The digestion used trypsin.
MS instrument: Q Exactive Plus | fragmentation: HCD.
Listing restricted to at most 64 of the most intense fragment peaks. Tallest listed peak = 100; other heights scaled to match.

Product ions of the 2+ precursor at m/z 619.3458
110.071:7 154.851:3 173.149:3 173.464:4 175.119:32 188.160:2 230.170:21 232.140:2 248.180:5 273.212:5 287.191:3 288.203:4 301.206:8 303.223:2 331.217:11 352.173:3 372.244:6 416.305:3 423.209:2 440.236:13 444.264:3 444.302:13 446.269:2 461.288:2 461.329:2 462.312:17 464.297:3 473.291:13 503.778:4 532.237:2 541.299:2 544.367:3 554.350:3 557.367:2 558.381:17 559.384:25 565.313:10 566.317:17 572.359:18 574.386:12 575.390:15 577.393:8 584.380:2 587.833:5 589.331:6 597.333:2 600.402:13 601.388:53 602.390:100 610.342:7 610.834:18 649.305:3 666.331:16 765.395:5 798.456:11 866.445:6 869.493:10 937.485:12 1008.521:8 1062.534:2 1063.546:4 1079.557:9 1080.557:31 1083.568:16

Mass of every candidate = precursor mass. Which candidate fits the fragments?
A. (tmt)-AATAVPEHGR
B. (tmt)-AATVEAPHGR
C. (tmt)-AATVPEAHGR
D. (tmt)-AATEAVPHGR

C fits best.

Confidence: near certain
Marked peaks: immonium H 110.071, y1 175.119, cleaved tag 230.170, y2 232.140, a1 273.212, b1 301.206, y3-NH3 352.173, b2 372.244, y4-NH3 423.209, y4 440.236, b3 473.291, b8++ 503.778, a4 544.367, b4-H2O 554.350, b4 572.359, parent-H2O++ 610.342, parent-NH3++ 610.834, y6-NH3 649.305, y6 666.331, y7 765.395, b6 798.456, y8 866.445, b7 869.493, y9 937.485